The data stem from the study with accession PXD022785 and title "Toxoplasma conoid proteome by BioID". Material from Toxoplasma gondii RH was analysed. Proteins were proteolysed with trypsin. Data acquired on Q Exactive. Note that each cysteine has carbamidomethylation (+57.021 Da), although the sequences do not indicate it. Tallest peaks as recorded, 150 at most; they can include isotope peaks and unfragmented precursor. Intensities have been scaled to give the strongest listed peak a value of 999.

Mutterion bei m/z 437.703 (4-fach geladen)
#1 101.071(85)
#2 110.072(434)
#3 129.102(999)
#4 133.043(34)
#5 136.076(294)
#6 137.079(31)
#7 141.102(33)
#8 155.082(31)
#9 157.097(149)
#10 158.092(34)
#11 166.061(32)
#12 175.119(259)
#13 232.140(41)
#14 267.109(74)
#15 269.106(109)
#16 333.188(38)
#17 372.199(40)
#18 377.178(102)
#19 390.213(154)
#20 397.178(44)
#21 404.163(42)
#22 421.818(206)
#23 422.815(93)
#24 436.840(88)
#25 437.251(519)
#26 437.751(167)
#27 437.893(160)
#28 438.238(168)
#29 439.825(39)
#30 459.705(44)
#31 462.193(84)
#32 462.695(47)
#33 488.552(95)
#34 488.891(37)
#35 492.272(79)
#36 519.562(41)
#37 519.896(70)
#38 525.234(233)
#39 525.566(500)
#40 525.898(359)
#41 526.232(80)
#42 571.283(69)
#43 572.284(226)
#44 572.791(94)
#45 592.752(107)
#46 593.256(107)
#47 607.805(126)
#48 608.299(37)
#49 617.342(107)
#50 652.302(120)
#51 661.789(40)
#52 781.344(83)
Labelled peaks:
- immonium Q, 101.071
- immonium H, 110.072
- a(2), 129.102
- b(2), 157.097
- y(1)-NH3, 158.092
- y(1), 175.119
- internal HE, 267.109
- y(3), 377.178
- y(7)²⁺, 459.705
- y(12)³⁺, 488.552
- y(12)³⁺ isotope, 488.891
- b(14)³⁺, 525.234
- y(9)²⁺, 592.752
- y(9)²⁺ isotope, 593.256
- y(5), 652.302
- y(6), 781.344
Likeliest peptide: GVQAAHHEHEFQSDR, probability 99%
Modified residues: none
Elemental formula: C73H106N26O25
Cleavages seen: 8 of 14
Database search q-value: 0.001
Taxon: Toxoplasma gondii